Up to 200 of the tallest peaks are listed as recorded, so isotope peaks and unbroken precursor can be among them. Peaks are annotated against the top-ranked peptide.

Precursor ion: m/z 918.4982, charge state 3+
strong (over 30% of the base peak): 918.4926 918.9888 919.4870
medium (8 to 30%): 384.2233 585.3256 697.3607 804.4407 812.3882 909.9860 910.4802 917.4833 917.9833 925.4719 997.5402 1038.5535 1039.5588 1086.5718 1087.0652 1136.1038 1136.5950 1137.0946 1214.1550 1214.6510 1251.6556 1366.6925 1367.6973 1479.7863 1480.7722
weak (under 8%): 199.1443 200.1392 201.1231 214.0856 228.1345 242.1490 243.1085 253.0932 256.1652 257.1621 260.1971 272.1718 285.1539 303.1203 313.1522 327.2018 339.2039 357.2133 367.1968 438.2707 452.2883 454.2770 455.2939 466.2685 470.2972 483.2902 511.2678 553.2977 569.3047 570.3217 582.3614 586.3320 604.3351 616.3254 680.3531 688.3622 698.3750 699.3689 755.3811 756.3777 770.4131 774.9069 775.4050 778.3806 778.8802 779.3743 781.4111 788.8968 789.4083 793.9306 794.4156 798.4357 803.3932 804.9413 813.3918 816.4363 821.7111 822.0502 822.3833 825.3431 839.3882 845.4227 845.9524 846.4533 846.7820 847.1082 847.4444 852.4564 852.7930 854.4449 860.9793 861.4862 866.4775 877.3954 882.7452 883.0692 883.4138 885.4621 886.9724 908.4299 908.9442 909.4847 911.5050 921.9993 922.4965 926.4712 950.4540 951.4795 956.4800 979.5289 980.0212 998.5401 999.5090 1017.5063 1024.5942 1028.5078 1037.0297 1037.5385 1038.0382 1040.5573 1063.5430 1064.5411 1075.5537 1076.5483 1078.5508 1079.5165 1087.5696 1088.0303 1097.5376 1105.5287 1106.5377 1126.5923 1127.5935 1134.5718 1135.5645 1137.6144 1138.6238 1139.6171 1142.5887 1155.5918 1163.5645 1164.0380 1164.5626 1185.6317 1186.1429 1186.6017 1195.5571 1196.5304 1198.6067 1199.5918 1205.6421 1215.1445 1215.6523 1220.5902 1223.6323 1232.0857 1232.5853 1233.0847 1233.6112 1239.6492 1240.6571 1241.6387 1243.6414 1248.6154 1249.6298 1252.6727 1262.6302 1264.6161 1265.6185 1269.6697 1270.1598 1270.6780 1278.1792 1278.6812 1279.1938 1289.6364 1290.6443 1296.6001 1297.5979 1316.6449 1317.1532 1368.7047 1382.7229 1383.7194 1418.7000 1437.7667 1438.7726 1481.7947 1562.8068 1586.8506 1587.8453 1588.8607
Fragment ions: 688.3622 = y7 | 803.3932 = y8 +D | 950.4540 = y9 +F | 1063.5430 = y10 +I | 1134.5718 = y11 +A | 1248.6154 = y12 +N | 1586.8506 = y15 +PLK | 793.9306 = y15^2 | 921.9993 = y18^2 +AGK | 979.5289 = y19^2 +D | 1037.0297 = y20^2 +D | 1086.5718 = y21^2 +V | 1136.1038 = y22^2 +V | 1185.6317 = y23^2 +V | 1214.1550 = y24^2 +G | 1278.1792 = y25^2 +Q | 852.4564 = y25^3 | 199.1443 = b2 +VV | 327.2018 = b3 +Q | 384.2233 = b4 +G | 483.2902 = b5 +V | 582.3614 = b6 +V | 680.3531 = y13-NH3^2 | 1028.5078 = y20-NH3^2 | 1205.6421 = y24-NH3^2 | 1269.6697 = y25-NH3^2 | 367.1968 = b4-NH3 | 466.2685 = b5-NH3 | 455.2939 = a5 | 918.4926 = precursor^3 | 243.1085 = int(GNA) | 256.1652 = int(GVV) | 257.1621 = int(AGK) | 285.1539 = int(VQG) | 852.7930 = y25^3 M+1 | 922.4965 = y18^2 M+1 | 1037.5385 = y20^2 M+1 | 1038.0382 = y20^2 M+2 | 1064.5411 = y10 M+1 | 1087.0652 = y21^2 M+1 | 1087.5696 = y21^2 M+2 | 1186.1429 = y23^2 M+1 | 1214.6510 = y24^2 M+1 | 1215.1445 = y24^2 M+2 | 1215.6523 = y24^2 M+3 | 1278.6812 = y25^2 M+1 | 1279.1938 = y25^2 M+2 | 1587.8453 = y15 M+1 | 1588.8607 = y15 M+2
Hits:
- VVQGVVVDDAGKPLKNAIFDAEGNAVK, 0.99
Formula: C122H201N33O39
Precursor mass error: -1.2 ppm
Matched intensity: 30%
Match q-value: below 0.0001
Neutral mass: 2752.473 Da

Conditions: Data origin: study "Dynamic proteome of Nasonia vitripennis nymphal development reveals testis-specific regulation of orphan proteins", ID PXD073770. Sample origin: Nasonia vitripennis. Digestion enzyme: trypsin. Note that the instrument was Q Exactive HF.